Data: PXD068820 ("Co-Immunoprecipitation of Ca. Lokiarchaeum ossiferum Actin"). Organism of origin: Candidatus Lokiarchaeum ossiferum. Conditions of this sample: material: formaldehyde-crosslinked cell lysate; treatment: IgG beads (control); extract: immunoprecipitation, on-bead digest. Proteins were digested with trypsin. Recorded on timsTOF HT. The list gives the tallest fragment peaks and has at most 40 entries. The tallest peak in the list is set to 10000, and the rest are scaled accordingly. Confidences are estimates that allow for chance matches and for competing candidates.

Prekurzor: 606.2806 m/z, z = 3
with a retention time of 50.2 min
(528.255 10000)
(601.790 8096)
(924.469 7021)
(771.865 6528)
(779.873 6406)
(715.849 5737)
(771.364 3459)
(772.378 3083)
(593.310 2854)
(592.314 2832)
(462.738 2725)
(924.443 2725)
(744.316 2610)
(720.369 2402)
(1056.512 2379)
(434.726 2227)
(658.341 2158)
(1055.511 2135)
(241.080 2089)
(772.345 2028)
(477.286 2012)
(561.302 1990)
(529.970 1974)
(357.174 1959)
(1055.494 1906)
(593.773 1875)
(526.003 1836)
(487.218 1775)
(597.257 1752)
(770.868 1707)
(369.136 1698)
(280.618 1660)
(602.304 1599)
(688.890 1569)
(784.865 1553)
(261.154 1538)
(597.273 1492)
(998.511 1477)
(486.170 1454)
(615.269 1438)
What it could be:
1. EEQDLFMGFQDVCKK 0.99
PTMs: none | Precursor mass error: +1.5 ppm | Backbone bonds with an ion: 9 of 14 | Species: Candidatus Lokiarchaeum
Peak labels: 477.286: y4, 592.314: y5, 720.369: y6, 924.469: y8, 462.738: y8^2, 1055.494: y9, 528.255: y9^2, 601.790: y10^2, 658.341: y11^2, 715.849: y12^2, 779.873: y13^2, 615.269: b5, 770.868: y13-H2O^2, 771.364: y13-NH3^2, 241.080: b2-H2O, 369.136: b3-H2O, 597.257: b5-H2O, 744.316: b6-H2O